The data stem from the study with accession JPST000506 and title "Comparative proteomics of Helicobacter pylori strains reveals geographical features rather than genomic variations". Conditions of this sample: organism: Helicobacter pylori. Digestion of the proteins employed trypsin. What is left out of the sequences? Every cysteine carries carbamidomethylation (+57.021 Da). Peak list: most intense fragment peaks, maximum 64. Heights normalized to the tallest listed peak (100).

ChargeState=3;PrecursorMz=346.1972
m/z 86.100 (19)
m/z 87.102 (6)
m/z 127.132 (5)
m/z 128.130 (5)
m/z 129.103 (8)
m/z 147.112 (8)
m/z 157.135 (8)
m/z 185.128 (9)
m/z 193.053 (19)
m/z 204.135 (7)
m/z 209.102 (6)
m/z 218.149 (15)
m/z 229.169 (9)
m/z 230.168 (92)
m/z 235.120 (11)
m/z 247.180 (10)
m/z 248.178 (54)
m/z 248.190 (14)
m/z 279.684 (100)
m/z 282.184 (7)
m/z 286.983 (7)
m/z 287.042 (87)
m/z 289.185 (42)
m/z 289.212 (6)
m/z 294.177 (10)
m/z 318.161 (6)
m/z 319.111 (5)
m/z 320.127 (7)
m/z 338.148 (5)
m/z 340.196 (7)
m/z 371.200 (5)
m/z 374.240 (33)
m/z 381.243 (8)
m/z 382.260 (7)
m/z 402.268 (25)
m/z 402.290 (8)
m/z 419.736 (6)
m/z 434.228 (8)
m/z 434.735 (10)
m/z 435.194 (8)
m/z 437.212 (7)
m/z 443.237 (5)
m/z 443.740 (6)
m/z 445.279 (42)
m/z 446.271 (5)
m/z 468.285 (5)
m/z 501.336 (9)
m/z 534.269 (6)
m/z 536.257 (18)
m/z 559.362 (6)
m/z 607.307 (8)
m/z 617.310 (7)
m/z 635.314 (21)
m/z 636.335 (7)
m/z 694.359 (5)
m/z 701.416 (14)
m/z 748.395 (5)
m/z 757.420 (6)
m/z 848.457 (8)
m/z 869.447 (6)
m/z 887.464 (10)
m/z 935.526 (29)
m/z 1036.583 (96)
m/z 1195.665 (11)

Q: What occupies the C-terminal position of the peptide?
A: Lysine, K.

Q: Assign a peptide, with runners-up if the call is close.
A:
1. TPHAEVLAAK	99%

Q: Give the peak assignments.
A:
289.19: y3
935.53: y9
402.27: y4
635.31: b6
218.15: y2
701.42: y7
501.34: y5
147.11: y1
129.10: y1-H2O
340.20: p-H2O^3
419.74: y8^2
318.16: b6^2
748.40: b7

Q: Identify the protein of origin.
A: Bifunctional diaminohydroxyphosphoribosylaminopyrimidine deaminase/5-amino-6-(5-phosphoribosylamino)uracil reductase (B0X41_01965, A0AB36KFF7, Helicobacter pylori), residues 50 to 59 (not unique: other genes encoding it, 31).

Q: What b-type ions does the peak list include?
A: b6 and b7.

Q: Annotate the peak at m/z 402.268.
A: Ion y4 is the peak at m/z 402.268: the last 4 residues (LAAK), charge 1+.

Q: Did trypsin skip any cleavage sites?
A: No, none.